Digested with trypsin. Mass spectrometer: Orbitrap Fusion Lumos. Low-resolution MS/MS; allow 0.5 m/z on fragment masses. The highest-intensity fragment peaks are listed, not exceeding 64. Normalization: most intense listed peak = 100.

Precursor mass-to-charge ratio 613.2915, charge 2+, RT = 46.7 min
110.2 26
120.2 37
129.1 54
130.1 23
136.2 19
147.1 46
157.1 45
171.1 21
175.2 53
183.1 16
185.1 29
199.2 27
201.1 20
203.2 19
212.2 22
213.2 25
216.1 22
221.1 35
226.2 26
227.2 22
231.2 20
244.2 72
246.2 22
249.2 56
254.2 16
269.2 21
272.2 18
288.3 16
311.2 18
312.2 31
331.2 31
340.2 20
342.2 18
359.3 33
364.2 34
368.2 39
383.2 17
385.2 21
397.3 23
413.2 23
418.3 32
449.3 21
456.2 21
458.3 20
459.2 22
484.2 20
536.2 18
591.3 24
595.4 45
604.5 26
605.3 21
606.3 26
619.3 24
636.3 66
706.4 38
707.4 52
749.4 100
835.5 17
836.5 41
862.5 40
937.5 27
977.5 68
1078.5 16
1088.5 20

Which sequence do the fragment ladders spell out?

Neutral precursor mass: 1224.568 Da, from m/z 613.2915 at charge 2+.

Starting from water plus a proton (19.018), the y series reads from the C-terminus:
y1 147.1: +128.1 = K/Q
y2 244.2: +97.1 = P
y3 331.2: +87.0 = S
y4 418.3: +87.1 = S
y? 636.3: +218.0 = perhaps A + F, or A + M(+15.99), or M + S (order unknown)
y? 749.4: +113.1 = L/I
y? 862.5: +113.1 = L/I
y? 977.5: +115.0 = D
y? 1078.5: +101.0 = T
What remains between the final y ion and the whole peptide (MH+)? 147.1 = tentatively F, or M(+15.99)

b series, N-terminal end first, starting from the mass of a proton (1.007):
b2 249.2: +248.2 = perhaps F + T, or M(+15.99) + T (order unknown)
b3 364.2: +115.0 = D

From these steps alone: [147.1 Da]TDLL[218.0 Da]SSP(K/Q). Any L could be I.

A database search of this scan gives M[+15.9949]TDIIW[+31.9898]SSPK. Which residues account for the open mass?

147.1 Da is M[+15.9949], whose residues add up to 147.035.
218.0 Da is W[+31.9898], whose residues add up to 218.069.
Its calculated mass is 1224.570 Da, and the precursor gives 1224.568.

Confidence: 90%
Annotated peaks:
* 120.2 = a1
* 129.1 = y1-H2O
* 147.1 = y1
* 221.1 = a2
* 226.2 = y2-H2O
* 244.2 = y2
* 249.2 = b2
* 331.2 = y3
* 364.2 = b3
* 418.3 = y4
* 449.3 = a4
* 459.2 = b4-H2O
* 604.5 = p-H2O++
* 619.3 = y5-NH3
* 636.3 = y5
* 749.4 = y6
* 862.5 = y7
* 977.5 = y8
* 1078.5 = y9